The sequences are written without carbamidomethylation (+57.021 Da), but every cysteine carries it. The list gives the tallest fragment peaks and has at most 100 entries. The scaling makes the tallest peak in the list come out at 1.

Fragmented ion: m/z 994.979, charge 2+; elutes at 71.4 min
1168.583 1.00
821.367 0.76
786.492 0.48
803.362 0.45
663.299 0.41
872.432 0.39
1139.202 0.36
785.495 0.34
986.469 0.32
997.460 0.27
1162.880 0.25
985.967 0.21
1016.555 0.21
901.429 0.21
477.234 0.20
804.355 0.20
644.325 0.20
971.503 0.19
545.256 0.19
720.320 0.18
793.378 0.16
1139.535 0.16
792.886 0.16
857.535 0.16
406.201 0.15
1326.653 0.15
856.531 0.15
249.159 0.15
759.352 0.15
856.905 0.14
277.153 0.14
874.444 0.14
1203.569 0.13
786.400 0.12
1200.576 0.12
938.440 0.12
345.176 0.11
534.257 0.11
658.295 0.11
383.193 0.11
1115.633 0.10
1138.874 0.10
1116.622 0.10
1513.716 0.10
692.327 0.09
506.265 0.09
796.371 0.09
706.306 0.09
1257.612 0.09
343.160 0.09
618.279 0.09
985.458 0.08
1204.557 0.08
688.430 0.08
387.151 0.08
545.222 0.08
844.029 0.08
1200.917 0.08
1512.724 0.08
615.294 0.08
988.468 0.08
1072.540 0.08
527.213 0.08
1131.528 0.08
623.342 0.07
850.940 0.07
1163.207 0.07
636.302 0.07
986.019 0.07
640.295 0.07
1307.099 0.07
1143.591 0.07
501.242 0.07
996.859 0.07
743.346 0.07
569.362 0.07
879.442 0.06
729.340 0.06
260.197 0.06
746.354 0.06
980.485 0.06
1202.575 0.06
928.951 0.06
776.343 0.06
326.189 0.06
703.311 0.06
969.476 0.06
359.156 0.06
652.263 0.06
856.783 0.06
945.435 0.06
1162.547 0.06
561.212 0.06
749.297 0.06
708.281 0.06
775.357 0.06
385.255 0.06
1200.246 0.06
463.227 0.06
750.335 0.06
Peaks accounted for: 260.197 -> y2 +IK, 623.342 -> y5 +DTF, 786.400 -> y6 +Y, 901.429 -> y7 +D, 1168.583 -> y10 +PGI, 1326.653 -> y12 +GT, 1512.724 -> y14 +GE, 856.905 -> y16^2+ +EA, 938.440 -> y17^2+ +Y, 277.153 -> b2 +LY, 406.201 -> b3 +E, 477.234 -> b4 +A, 534.257 -> b5 +G, 663.299 -> b6 +E, 720.320 -> b7 +G, 821.367 -> b8 +T, 803.362 -> b8-H2O, 249.159 -> a2, 506.265 -> a5, 692.327 -> a7, 793.378 -> a8, 985.967 -> precursor-H2O^2+, 986.469 -> precursor-NH3^2+, 383.193 -> PGID internal, 387.151 -> EAGE internal, 527.213 -> YDTF internal, 1513.716 -> y14 isotope
Suggested sequence: LYEAGEGTPGIDYDTFIK, confident
Molecular formula: C91H133N19O31
Theoretical neutral mass: 1987.9415 Da
Bond coverage: 12 of 17
Order not shown by the fragments: P9-I11, D14-F16, I17-K18

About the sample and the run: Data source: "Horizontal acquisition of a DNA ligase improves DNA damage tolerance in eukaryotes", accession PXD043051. The sample is from Adineta vaga. Sample details: material: whole animal soluble protein extract. Protease used: trypsin. Recorded on timsTOF Pro.